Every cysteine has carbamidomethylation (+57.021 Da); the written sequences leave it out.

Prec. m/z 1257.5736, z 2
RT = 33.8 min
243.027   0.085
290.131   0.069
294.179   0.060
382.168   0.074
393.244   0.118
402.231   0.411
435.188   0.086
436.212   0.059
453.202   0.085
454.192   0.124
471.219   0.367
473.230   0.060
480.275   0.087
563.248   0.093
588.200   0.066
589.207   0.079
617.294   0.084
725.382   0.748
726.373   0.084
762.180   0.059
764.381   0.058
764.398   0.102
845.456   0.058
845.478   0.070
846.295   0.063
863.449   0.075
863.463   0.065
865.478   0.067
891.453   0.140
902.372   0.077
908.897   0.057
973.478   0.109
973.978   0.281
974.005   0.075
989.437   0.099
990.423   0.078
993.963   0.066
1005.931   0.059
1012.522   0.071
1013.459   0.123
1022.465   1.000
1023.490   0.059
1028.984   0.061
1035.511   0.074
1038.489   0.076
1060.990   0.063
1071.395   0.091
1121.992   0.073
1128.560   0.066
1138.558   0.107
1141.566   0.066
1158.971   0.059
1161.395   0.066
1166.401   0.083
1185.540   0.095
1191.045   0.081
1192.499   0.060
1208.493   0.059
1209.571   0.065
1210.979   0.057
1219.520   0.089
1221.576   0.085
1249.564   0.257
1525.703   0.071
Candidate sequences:
1. SGPTQPPVVSSTNEGSPS[+79.9663]PPEPTGK (fairly confident, 90%)
PTMs: phosphorylation on S18 | Formula: C103H165N28O43P | Calculated mass: 2513.1323 Da | Error: +0.1 ppm | Explained intensity: 51% | Bonds covered: 8 of 24 | Order taken from the database: S1-G2, P3-Q5, P6-V8, S10-T12, N13-S16, P17-S18, P19-E21, P22-K25
Annotated peaks:
294.18: internal PPV
402.23: y4
453.20: b5-18
454.19: b5-17
471.22: b5
725.38: y7
764.40: b8
845.46: b9-18
863.46: b9
891.45: y9-98
973.48: y20-98^2+
989.44: y9
1013.46: y20-18^2+
1022.47: y20^2+
1035.51: y11-98
1138.56: b12
1185.54: y23^2+
1525.70: b16

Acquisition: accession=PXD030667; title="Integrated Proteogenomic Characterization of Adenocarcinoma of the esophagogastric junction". organism=Homo sapiens. Enzyme: trypsin. The instrument in this experiment was autoflex.